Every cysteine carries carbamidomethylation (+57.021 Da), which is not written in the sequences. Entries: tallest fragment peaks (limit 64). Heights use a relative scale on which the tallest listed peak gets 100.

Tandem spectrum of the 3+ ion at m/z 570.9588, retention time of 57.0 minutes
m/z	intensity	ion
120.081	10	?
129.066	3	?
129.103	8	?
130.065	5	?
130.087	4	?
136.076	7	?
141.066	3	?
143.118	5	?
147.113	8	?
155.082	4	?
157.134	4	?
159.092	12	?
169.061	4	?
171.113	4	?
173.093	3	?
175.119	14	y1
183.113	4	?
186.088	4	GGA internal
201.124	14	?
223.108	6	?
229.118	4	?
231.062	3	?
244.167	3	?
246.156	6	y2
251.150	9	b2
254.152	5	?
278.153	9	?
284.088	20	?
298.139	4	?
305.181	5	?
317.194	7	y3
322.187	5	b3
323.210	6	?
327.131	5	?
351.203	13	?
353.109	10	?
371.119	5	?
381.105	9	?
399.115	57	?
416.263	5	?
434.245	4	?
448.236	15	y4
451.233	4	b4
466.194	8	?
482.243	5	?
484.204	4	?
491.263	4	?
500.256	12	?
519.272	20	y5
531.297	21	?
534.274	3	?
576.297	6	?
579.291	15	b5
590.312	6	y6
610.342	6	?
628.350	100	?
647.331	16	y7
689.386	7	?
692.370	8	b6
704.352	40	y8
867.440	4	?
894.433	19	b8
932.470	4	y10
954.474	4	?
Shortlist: {"LHAEQLSDLGGAAMAAR": "99%"}
Precursor error: +1.6 ppm | Intensity explained: 30% | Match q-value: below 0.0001 | Protein match: Imidazolonepropionase (hutI, A1AZX8) | Precursor neutral mass: 1709.855 Da | Residues whose order the peaks leave open: L1-H2

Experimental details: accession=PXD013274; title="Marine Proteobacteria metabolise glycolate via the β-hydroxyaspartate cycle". The sample derives from Paracoccus denitrificans PD1222. Proteins were cut into peptides with trypsin. Acquisition was done on Q Exactive.